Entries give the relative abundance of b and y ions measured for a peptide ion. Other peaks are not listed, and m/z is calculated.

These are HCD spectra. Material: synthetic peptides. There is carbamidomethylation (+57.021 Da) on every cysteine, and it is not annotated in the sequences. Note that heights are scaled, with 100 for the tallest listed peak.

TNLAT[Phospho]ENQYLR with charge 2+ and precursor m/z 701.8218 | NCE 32
mz:175.119; intensity:17; assignment:y(1)
mz:216.098; intensity:100; assignment:b(2)
mz:288.203; intensity:10; assignment:y(2)
mz:329.182; intensity:36; assignment:b(3)
mz:451.266; intensity:15; assignment:y(3)
mz:579.325; intensity:9; assignment:y(4)
mz:594.276; intensity:5; assignment:y(9)^2+
mz:693.368; intensity:35; assignment:y(5)
mz:822.410; intensity:27; assignment:y(6)
mz:1003.424; intensity:4; assignment:y(7)
mz:1074.462; intensity:10; assignment:y(8)
mz:1187.546; intensity:8; assignment:y(9)

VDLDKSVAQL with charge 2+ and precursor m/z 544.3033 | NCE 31
mz:132.102; intensity:79; assignment:y(1)
mz:215.103; intensity:100; assignment:b(2)
mz:260.160; intensity:20; assignment:y(2)
mz:328.187; intensity:13; assignment:b(3)
mz:331.198; intensity:13; assignment:y(3)
mz:443.214; intensity:19; assignment:b(4)
mz:571.309; intensity:16; assignment:b(5)
mz:645.393; intensity:14; assignment:y(6)
mz:658.341; intensity:42; assignment:b(6)
mz:757.409; intensity:40; assignment:b(7)
mz:760.420; intensity:52; assignment:y(7)
mz:828.446; intensity:78; assignment:b(8)
mz:873.504; intensity:60; assignment:y(8)
mz:956.505; intensity:33; assignment:b(9)
mz:988.531; intensity:57; assignment:y(9)

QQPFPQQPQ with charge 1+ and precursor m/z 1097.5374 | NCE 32
mz:147.076; intensity:6; assignment:y(1)
mz:244.129; intensity:14; assignment:y(2)
mz:257.124; intensity:10; assignment:b(2)
mz:354.177; intensity:100; assignment:b(3)
mz:372.188; intensity:7; assignment:y(3)
mz:501.246; intensity:8; assignment:b(4)
mz:597.299; intensity:42; assignment:y(5)
mz:598.298; intensity:26; assignment:b(5)
mz:726.357; intensity:2; assignment:b(6)
mz:744.367; intensity:3; assignment:y(6)
mz:841.420; intensity:16; assignment:y(7)
mz:854.416; intensity:5; assignment:b(7)

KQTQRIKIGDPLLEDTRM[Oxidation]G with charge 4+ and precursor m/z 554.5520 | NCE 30
mz:257.161; intensity:1; assignment:b(2)
mz:379.176; intensity:2; assignment:y(3)
mz:390.231; intensity:5; assignment:b(10)^3+
mz:419.192; intensity:14; assignment:y(7)^2+
mz:422.582; intensity:18; assignment:b(11)^3+
mz:460.277; intensity:30; assignment:b(12)^3+
mz:480.223; intensity:24; assignment:y(4)
mz:497.972; intensity:13; assignment:b(13)^3+
mz:524.261; intensity:3; assignment:y(9)^2+
mz:527.330; intensity:4; assignment:b(9)^2+
mz:540.986; intensity:2; assignment:b(14)^3+
mz:584.844; intensity:22; assignment:b(10)^2+
mz:595.250; intensity:38; assignment:y(5)
mz:633.370; intensity:29; assignment:b(11)^2+
mz:689.912; intensity:100; assignment:b(12)^2+
mz:724.293; intensity:74; assignment:y(6)
mz:746.454; intensity:16; assignment:b(13)^2+
mz:755.452; intensity:3; assignment:b(6)
mz:837.377; intensity:39; assignment:y(7)
mz:1168.680; intensity:2; assignment:b(10)

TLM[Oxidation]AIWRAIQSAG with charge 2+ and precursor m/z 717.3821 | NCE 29
mz:147.076; intensity:12; assignment:y(2)
mz:215.139; intensity:26; assignment:b(2)
mz:234.108; intensity:20; assignment:y(3)
mz:362.167; intensity:43; assignment:y(4)
mz:433.212; intensity:41; assignment:b(4)
mz:444.738; intensity:6; assignment:y(8)^2+
mz:480.260; intensity:20; assignment:b(8)^2+
mz:536.802; intensity:7; assignment:b(9)^2+
mz:546.288; intensity:11; assignment:y(6)
mz:600.832; intensity:13; assignment:b(10)^2+
mz:644.348; intensity:11; assignment:b(11)^2+
mz:702.389; intensity:22; assignment:y(7)
mz:732.375; intensity:4; assignment:b(6)
mz:888.469; intensity:84; assignment:y(8)
mz:959.513; intensity:19; assignment:b(8)
mz:1001.553; intensity:27; assignment:y(9)
mz:1072.590; intensity:100; assignment:y(10)
mz:1200.656; intensity:24; assignment:b(10)
mz:1219.625; intensity:27; assignment:y(11)
mz:1287.688; intensity:3; assignment:b(11)